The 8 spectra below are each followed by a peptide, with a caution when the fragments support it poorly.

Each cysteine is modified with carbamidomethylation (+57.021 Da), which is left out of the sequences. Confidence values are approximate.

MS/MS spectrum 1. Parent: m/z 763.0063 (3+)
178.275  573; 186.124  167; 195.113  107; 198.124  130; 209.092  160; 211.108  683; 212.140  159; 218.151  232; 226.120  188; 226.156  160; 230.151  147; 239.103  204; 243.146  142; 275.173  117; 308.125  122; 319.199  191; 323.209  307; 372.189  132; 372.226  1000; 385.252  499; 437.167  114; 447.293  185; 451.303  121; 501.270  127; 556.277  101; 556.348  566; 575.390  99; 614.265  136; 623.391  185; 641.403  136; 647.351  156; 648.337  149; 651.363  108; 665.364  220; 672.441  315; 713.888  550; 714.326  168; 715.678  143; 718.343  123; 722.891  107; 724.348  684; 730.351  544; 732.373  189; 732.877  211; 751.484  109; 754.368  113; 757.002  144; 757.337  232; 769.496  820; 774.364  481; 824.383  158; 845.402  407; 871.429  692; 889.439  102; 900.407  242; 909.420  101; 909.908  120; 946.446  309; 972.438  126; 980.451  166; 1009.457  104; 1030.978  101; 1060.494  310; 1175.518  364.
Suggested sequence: KTS[+79.9663]KDTGEGKDGGTAGSEEPGAK
Probability: 0.85
Lower-ranked matches: KTSKDT[+79.9663]GEGKDGGTAGSEEPGAK (0.05); KT[+79.9663]SKDTGEGKDGGTAGSEEPGAK (0.05)
The site of the modification is ambiguous.
Mods: phosphorylation on S3; Neutral mass: 2285.997 Da; Stretches of unproven order: K1-T2, S3-D5, T6-K10, G16-E18, A22-K23
Matched peaks (first sequence):
178.275  573 "?"; 186.124  167 "?"; 195.113  107 "?"; 198.124  130 "?"; 209.092  160 "?"; 211.108  683 "?"; 212.140  159 "b2-H2O"; 218.151  232 "y2"; 226.120  188 "internal-PGA"; 226.156  160 "?"; 230.151  147 "b2"; 239.103  204 "?"; 243.146  142 "?"; 275.173  117 "y3"; 308.125  122 "?"; 319.199  191 "?"; 323.209  307 "?"; 372.189  132 "internal-GEGK"; 372.226  1000 "y4"; 385.252  499 "?"; 437.167  114 "?"; 447.293  185 "?"; 451.303  121 "?"; 501.270  127 "y5"; 556.277  101 "?"; 556.348  566 "?"; 575.390  99 "?"; 614.265  136 "b11(2+)"; 623.391  185 "?"; 641.403  136 "?"; 647.351  156 "?"; 648.337  149 "?"; 651.363  108 "?"; 665.364  220 "?"; 672.441  315 "?"; 713.888  550 "?"; 714.326  168 "?"; 715.678  143 "?"; 718.343  123 "?"; 722.891  107 "?"; 724.348  684 "?"; 730.351  544 "precursor-H3PO4(3+)"; 732.373  189 "?"; 732.877  211 "?"; 751.484  109 "?"; 754.368  113 "?"; 757.002  144 "precursor-H2O(3+)"; 757.337  232 "b15(2+)"; 769.496  820 "?"; 774.364  481 "y8"; 824.383  158 "y18(2+)"; 845.402  407 "y9"; 871.429  692 "?"; 889.439  102 "?"; 900.407  242 "?"; 909.420  101 "b19-H3PO4(2+)"; 909.908  120 "b19-H3PO4(2+) 13C"; 946.446  309 "y10"; 972.438  126 "?"; 980.451  166 "y21-H3PO4(2+)"; 1009.457  104 "?"; 1030.978  101 "y22-H3PO4(2+)"; 1060.494  310 "y12"; 1175.518  364 "y13".

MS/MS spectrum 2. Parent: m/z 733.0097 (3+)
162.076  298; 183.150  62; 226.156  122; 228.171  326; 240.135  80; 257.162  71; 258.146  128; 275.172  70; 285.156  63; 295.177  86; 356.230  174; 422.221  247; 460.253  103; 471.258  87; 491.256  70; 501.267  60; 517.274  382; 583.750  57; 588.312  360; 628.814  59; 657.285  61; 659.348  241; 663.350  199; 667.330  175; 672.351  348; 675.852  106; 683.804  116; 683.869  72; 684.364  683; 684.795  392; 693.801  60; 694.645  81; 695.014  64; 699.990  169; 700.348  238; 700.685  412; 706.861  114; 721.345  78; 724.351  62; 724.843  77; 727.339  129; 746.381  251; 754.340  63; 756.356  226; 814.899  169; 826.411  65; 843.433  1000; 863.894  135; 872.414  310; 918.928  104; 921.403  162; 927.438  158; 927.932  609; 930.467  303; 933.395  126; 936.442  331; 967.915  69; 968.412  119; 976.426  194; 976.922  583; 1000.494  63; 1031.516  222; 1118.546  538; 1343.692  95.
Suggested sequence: VKQDSES[+79.9663]PKSTSPSAAGGQQK
Probability: 0.95
Lower-ranked matches: VKQDS[+79.9663]ESPKSTSPSAAGGQQK (0.05)
The site of the modification is ambiguous.
Mods: phosphorylation on S7; Neutral mass: 2196.007 Da; Stretches of unproven order: S5-S7, P8-K9, G18-Q19, Q20-K21
Matched peaks (first sequence):
162.076  298 "?"; 183.150  62 "?"; 226.156  122 "internal-PK"; 228.171  326 "b2"; 240.135  80 "?"; 257.162  71 "y2-H2O"; 258.146  128 "y2-NH3"; 275.172  70 "y2"; 285.156  63 "?"; 295.177  86 "?"; 356.230  174 "b3"; 422.221  247 "y9(2+)"; 460.253  103 "y4"; 471.258  87 "b4"; 491.256  70 "b9-H3PO4(2+)"; 501.267  60 "internal-PKSTS"; 517.274  382 "y5"; 583.750  57 "?"; 588.312  360 "y6"; 628.814  59 "b12-H3PO4(2+)"; 657.285  61 "y19(3+)"; 659.348  241 "y7"; 663.350  199 "y14-H2O(2+)"; 667.330  175 "?"; 672.351  348 "y14(2+)"; 675.852  106 "?"; 683.804  116 "?"; 683.869  72 "?"; 684.364  683 "?"; 684.795  392 "?"; 693.801  60 "?"; 694.645  81 "?"; 695.014  64 "?"; 699.990  169 "y20(3+)"; 700.348  238 "precursor-H3PO4(3+)"; 700.685  412 "precursor-H3PO4(3+) 13C"; 706.861  114 "y15-H3PO4(2+)"; 721.345  78 "?"; 724.351  62 "?"; 724.843  77 "?"; 727.339  129 "precursor-NH3(3+)"; 746.381  251 "y8"; 754.340  63 "?"; 756.356  226 "b7-H3PO4"; 814.899  169 "y17-H3PO4(2+)"; 826.411  65 "y9-NH3"; 843.433  1000 "y9"; 863.894  135 "y17(2+)"; 872.414  310 "y18-H3PO4(2+)"; 918.928  104 "?"; 921.403  162 "y18(2+)"; 927.438  158 "?"; 927.932  609 "?"; 930.467  303 "y10"; 933.395  126 "?"; 936.442  331 "y19-H3PO4(2+)"; 967.915  69 "?"; 968.412  119 "?"; 976.426  194 "y19-H2O(2+)"; 976.922  583 "y19-NH3(2+)"; 1000.494  63 "y20-H3PO4(2+)"; 1031.516  222 "y11"; 1118.546  538 "y12"; 1343.692  95 "y14".

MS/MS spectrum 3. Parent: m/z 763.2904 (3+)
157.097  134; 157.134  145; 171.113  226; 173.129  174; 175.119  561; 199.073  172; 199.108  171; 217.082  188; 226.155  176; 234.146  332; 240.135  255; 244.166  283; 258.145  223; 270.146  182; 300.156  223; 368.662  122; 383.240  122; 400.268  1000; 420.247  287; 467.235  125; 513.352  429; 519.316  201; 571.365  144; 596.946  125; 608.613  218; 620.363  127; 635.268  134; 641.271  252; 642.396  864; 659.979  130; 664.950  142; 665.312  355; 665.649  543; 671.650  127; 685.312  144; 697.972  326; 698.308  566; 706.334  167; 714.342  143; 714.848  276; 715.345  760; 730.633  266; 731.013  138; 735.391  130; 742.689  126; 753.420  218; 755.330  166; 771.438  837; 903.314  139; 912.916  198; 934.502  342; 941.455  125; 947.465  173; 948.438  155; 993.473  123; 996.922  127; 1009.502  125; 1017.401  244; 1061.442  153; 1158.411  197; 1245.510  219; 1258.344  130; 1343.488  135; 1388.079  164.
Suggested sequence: VAS[+79.9663]ETHS[+79.9663]EGS[+79.9663]EYEELPKR
Probability: 0.45
Lower-ranked matches: VASET[+79.9663]HS[+79.9663]EGS[+79.9663]EYEELPKR (0.35); VAS[+79.9663]ET[+79.9663]HSEGS[+79.9663]EYEELPKR (0.10); VAS[+79.9663]ET[+79.9663]HS[+79.9663]EGSEYEELPKR (0.10)
The site of the modification is ambiguous.
Neutral mass: 2286.849 Da
Matched peaks (first sequence):
157.097  134 "?"; 157.134  145 "?"; 171.113  226 "b2"; 173.129  174 "?"; 175.119  561 "y1"; 199.073  172 "?"; 199.108  171 "?"; 217.082  188 "?"; 226.155  176 "?"; 234.146  332 "?"; 240.135  255 "b3-H3PO4"; 244.166  283 "?"; 258.145  223 "?"; 270.146  182 "?"; 300.156  223 "?"; 368.662  122 "?"; 383.240  122 "y3-NH3"; 400.268  1000 "y3"; 420.247  287 "?"; 467.235  125 "?"; 513.352  429 "y4"; 519.316  201 "?"; 571.365  144 "?"; 596.946  125 "?"; 608.613  218 "?"; 620.363  127 "?"; 635.268  134 "?"; 641.271  252 "?"; 642.396  864 "y5"; 659.979  130 "?"; 664.950  142 "?"; 665.312  355 "?"; 665.649  543 "?"; 671.650  127 "?"; 685.312  144 "?"; 697.972  326 "?"; 698.308  566 "?"; 706.334  167 "?"; 714.342  143 "?"; 714.848  276 "?"; 715.345  760 "?"; 730.633  266 "precursor-H3PO4(3+)"; 731.013  138 "?"; 735.391  130 "?"; 742.689  126 "?"; 753.420  218 "?"; 755.330  166 "?"; 771.438  837 "y6"; 903.314  139 "?"; 912.916  198 "?"; 934.502  342 "y7"; 941.455  125 "?"; 947.465  173 "?"; 948.438  155 "?"; 993.473  123 "?"; 996.922  127 "?"; 1009.502  125 "?"; 1017.401  244 "?"; 1061.442  153 "?"; 1158.411  197 "?"; 1245.510  219 "?"; 1258.344  130 "?"; 1343.488  135 "?"; 1388.079  164 "?".

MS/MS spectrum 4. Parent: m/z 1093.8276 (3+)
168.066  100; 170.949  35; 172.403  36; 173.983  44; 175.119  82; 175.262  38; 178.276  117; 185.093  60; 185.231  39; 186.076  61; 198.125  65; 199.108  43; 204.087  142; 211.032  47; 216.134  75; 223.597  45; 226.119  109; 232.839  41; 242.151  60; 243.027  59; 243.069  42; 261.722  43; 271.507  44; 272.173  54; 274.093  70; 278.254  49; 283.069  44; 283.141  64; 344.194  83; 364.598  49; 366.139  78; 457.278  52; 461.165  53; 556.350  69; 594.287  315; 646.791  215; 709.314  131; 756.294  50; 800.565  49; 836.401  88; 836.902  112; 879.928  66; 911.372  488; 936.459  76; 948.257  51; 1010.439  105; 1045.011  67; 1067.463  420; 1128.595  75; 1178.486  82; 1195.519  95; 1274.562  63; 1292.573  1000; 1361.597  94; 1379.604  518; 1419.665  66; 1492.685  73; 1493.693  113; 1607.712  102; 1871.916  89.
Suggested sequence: SKQLVNNKDTTS[+79.9663]FEDISPQGVSDDSSTGSR
Probability: 0.50
Lower-ranked matches: SKQLVNNKDTT[+79.9663]SFEDISPQGVSDDSSTGSR (0.30); SKQLVNNKDTTSFEDIS[+79.9663]PQGVSDDSSTGSR (0.10); SKQLVNNKDT[+79.9663]TSFEDISPQGVSDDSSTGSR (0.05)
The site of the modification is ambiguous.
Neutral mass: 3278.461 Da
Matched peaks (first sequence):
168.066  100 "?"; 170.949  35 "?"; 172.403  36 "?"; 173.983  44 "?"; 175.119  82 "y1"; 175.262  38 "?"; 178.276  117 "?"; 185.093  60 "internal-SP"; 185.231  39 "?"; 186.076  61 "?"; 198.125  65 "b2-H2O"; 199.108  43 "b2-NH3"; 204.087  142 "?"; 211.032  47 "?"; 216.134  75 "b2"; 223.597  45 "?"; 226.119  109 "internal-PQ"; 232.839  41 "?"; 242.151  60 "internal-QL"; 243.027  59 "?"; 243.069  42 "?"; 261.722  43 "?"; 271.507  44 "?"; 272.173  54 "?"; 274.093  70 "?"; 278.254  49 "?"; 283.069  44 "?"; 283.141  64 "internal-PQG"; 344.194  83 "b3"; 364.598  49 "?"; 366.139  78 "?"; 457.278  52 "b4"; 461.165  53 "?"; 556.350  69 "b5"; 594.287  315 "y6"; 646.791  215 "y13(2+)"; 709.314  131 "y7"; 756.294  50 "?"; 800.565  49 "?"; 836.401  88 "?"; 836.902  112 "?"; 879.928  66 "?"; 911.372  488 "y9"; 936.459  76 "?"; 948.257  51 "?"; 1010.439  105 "y10"; 1045.011  67 "?"; 1067.463  420 "y11"; 1128.595  75 "b10"; 1178.486  82 "y12-NH3"; 1195.519  95 "y12"; 1274.562  63 "y13-H2O"; 1292.573  1000 "y13"; 1361.597  94 "y14-H2O"; 1379.604  518 "y14"; 1419.665  66 "y27-H3PO4(2+)"; 1492.685  73 "y15"; 1493.693  113 "y15 13C"; 1607.712  102 "y16"; 1871.916  89 "?".

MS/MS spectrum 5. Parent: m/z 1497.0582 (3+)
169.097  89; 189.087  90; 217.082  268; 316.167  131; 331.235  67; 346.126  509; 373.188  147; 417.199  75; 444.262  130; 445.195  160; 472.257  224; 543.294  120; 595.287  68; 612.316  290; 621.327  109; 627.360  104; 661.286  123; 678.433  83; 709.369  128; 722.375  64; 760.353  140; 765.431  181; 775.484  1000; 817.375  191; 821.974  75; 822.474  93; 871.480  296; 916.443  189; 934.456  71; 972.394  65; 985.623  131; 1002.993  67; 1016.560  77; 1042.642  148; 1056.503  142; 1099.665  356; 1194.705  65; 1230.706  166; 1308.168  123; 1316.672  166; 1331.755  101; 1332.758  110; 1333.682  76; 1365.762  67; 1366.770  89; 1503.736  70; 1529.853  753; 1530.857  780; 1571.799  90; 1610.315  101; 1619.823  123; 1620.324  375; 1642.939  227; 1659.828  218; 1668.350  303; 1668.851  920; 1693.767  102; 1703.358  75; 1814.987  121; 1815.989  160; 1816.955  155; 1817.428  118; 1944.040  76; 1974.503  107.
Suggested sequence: no reliable match
Neutral mass: 4488.153 Da

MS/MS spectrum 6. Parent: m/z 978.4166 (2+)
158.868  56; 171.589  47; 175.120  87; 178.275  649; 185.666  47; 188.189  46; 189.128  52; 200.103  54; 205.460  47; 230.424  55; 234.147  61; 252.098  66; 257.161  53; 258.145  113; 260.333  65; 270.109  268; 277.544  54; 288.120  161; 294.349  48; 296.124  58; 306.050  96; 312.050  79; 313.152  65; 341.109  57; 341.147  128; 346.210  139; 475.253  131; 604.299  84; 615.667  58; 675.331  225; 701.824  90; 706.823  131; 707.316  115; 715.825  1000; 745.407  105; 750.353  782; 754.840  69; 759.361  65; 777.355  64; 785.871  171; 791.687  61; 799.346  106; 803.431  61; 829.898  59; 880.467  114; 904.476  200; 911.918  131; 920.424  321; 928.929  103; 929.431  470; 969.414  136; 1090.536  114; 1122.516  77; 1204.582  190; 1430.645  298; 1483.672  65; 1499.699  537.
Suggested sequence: EGTAPS[+79.9663]ENGETKAEEAQK
Probability: 0.99
Mods: phosphorylation on S6; Neutral mass: 1954.819 Da; Stretches of unproven order: E1-T3, P5-E7, G9-E10, A16-K18
Matched peaks:
158.868  56 "?"; 171.589  47 "?"; 175.120  87 "?"; 178.275  649 "?"; 185.666  47 "?"; 188.189  46 "?"; 189.128  52 "?"; 200.103  54 "internal-AQ"; 205.460  47 "?"; 230.424  55 "?"; 234.147  61 "?"; 252.098  66 "?"; 257.161  53 "y2-H2O"; 258.145  113 "y2-NH3"; 260.333  65 "?"; 270.109  268 "b3-H2O"; 277.544  54 "?"; 288.120  161 "b3"; 294.349  48 "?"; 296.124  58 "?"; 306.050  96 "?"; 312.050  79 "?"; 313.152  65 "?"; 341.109  57 "?"; 341.147  128 "b4-H2O"; 346.210  139 "y3"; 475.253  131 "y4"; 604.299  84 "y5"; 615.667  58 "?"; 675.331  225 "y6"; 701.824  90 "y13-H3PO4(2+)"; 706.823  131 "?"; 707.316  115 "?"; 715.825  1000 "?"; 745.407  105 "?"; 750.353  782 "y14-H3PO4(2+)"; 754.840  69 "?"; 759.361  65 "?"; 777.355  64 "?"; 785.871  171 "y15-H3PO4(2+)"; 791.687  61 "?"; 799.346  106 "y14(2+)"; 803.431  61 "y7"; 829.898  59 "?"; 880.467  114 "?"; 904.476  200 "y8"; 911.918  131 "?"; 920.424  321 "?"; 928.929  103 "?"; 929.431  470 "precursor-H3PO4(2+)"; 969.414  136 "precursor-H2O(2+)"; 1090.536  114 "y10"; 1122.516  77 "?"; 1204.582  190 "y11"; 1430.645  298 "?"; 1483.672  65 "?"; 1499.699  537 "y14-H3PO4".

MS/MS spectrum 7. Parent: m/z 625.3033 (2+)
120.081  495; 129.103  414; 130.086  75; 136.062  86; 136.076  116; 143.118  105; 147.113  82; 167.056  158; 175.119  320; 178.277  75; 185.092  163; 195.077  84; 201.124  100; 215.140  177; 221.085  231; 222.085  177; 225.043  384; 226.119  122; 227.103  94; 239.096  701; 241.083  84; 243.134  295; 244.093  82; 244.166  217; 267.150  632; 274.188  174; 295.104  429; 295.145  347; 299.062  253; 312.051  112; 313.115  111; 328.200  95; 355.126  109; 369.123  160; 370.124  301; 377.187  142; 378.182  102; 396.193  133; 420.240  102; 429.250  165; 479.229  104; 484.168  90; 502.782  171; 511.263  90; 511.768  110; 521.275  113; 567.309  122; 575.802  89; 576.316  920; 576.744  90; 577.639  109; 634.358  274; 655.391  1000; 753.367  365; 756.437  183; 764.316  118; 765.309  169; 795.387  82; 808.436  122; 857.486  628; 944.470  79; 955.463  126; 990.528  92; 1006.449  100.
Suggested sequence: FFTTPSKS[+79.9663]VR
Probability: 0.60
Lower-ranked matches: FFTTPS[+79.9663]KSVR (0.40)
The site of the modification is ambiguous.
Neutral mass: 1248.592 Da
Matched peaks (first sequence):
120.081  495 "imm F"; 129.103  414 "?"; 130.086  75 "?"; 136.062  86 "?"; 136.076  116 "?"; 143.118  105 "?"; 147.113  82 "?"; 167.056  158 "?"; 175.119  320 "y1"; 178.277  75 "?"; 185.092  163 "internal-PS"; 195.077  84 "?"; 201.124  100 "?"; 215.140  177 "?"; 221.085  231 "?"; 222.085  177 "?"; 225.043  384 "?"; 226.119  122 "?"; 227.103  94 "?"; 239.096  701 "?"; 241.083  84 "?"; 243.134  295 "?"; 244.093  82 "?"; 244.166  217 "?"; 267.150  632 "a2"; 274.188  174 "y2"; 295.104  429 "?"; 295.145  347 "b2"; 299.062  253 "?"; 312.051  112 "?"; 313.115  111 "?"; 328.200  95 "y6-H3PO4(2+)"; 355.126  109 "?"; 369.123  160 "?"; 370.124  301 "?"; 377.187  142 "y6(2+)"; 378.182  102 "b3-H2O"; 396.193  133 "b3"; 420.240  102 "?"; 429.250  165 "y8-H3PO4(2+)"; 479.229  104 "b4-H2O"; 484.168  90 "?"; 502.782  171 "y9-H3PO4(2+)"; 511.263  90 "?"; 511.768  110 "?"; 521.275  113 "?"; 567.309  122 "?"; 575.802  89 "?"; 576.316  920 "precursor-H3PO4(2+)"; 576.744  90 "?"; 577.639  109 "?"; 634.358  274 "?"; 655.391  1000 "y6-H3PO4"; 753.367  365 "y6"; 756.437  183 "y7-H3PO4"; 764.316  118 "?"; 765.309  169 "?"; 795.387  82 "?"; 808.436  122 "?"; 857.486  628 "y8-H3PO4"; 944.470  79 "?"; 955.463  126 "y8"; 990.528  92 "?"; 1006.449  100 "?".

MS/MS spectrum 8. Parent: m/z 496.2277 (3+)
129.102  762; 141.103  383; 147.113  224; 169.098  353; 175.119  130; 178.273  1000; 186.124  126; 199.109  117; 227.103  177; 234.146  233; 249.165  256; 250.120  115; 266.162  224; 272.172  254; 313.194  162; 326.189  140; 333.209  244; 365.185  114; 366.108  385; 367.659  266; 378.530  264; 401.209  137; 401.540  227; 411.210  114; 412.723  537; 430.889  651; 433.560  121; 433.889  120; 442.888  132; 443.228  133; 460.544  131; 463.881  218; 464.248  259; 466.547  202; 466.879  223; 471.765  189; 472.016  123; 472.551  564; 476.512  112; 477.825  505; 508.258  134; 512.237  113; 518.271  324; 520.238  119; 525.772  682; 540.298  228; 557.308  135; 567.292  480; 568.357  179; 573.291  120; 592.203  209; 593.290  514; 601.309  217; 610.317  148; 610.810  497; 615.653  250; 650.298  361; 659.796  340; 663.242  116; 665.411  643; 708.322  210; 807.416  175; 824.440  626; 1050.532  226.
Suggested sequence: APST[+79.9663]PEPNKNHSK
Probability: 0.95
Mods: phosphorylation on T4; Neutral mass: 1485.661 Da; Stretches of unproven order: S3-T4, P5-E6, P7-H11
Matched peaks:
129.102  762 "y1-H2O"; 141.103  383 "a2"; 147.113  224 "y1"; 169.098  353 "b2"; 175.119  130 "?"; 178.273  1000 "?"; 186.124  126 "?"; 199.109  117 "?"; 227.103  177 "?"; 234.146  233 "y2"; 249.165  256 "?"; 250.120  115 "?"; 266.162  224 "?"; 272.172  254 "?"; 313.194  162 "?"; 326.189  140 "?"; 333.209  244 "?"; 365.185  114 "?"; 366.108  385 "internal-PST[+79.9663]"; 367.659  266 "?"; 378.530  264 "?"; 401.209  137 "?"; 401.540  227 "?"; 411.210  114 "?"; 412.723  537 "y7(2+)"; 430.889  651 "?"; 433.560  121 "?"; 433.889  120 "?"; 442.888  132 "?"; 443.228  133 "?"; 460.544  131 "?"; 463.881  218 "?"; 464.248  259 "?"; 466.547  202 "?"; 466.879  223 "?"; 471.765  189 "?"; 472.016  123 "?"; 472.551  564 "y12(3+)"; 476.512  112 "?"; 477.825  505 "?"; 508.258  134 "?"; 512.237  113 "?"; 518.271  324 "?"; 520.238  119 "?"; 525.772  682 "y9(2+)"; 540.298  228 "?"; 557.308  135 "?"; 567.292  480 "y10-H3PO4(2+)"; 568.357  179 "?"; 573.291  120 "?"; 592.203  209 "internal-PST[+79.9663]PE"; 593.290  514 "?"; 601.309  217 "?"; 610.317  148 "?"; 610.810  497 "y11-H3PO4(2+)"; 615.653  250 "?"; 650.298  361 "?"; 659.796  340 "y11(2+)"; 663.242  116 "b6"; 665.411  643 "?"; 708.322  210 "y12(2+)"; 807.416  175 "y7-NH3"; 824.440  626 "y7"; 1050.532  226 "y9".

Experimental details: Species in the dataset: Saccharomyces cerevisiae and Homo sapiens. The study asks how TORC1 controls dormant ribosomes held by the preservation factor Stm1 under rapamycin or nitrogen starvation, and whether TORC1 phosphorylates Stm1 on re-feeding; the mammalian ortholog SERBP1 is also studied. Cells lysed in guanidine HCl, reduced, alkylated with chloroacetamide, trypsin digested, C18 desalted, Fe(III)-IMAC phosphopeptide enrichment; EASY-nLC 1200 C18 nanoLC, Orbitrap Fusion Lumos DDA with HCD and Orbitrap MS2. Analysis was carried out on Orbitrap Fusion Lumos.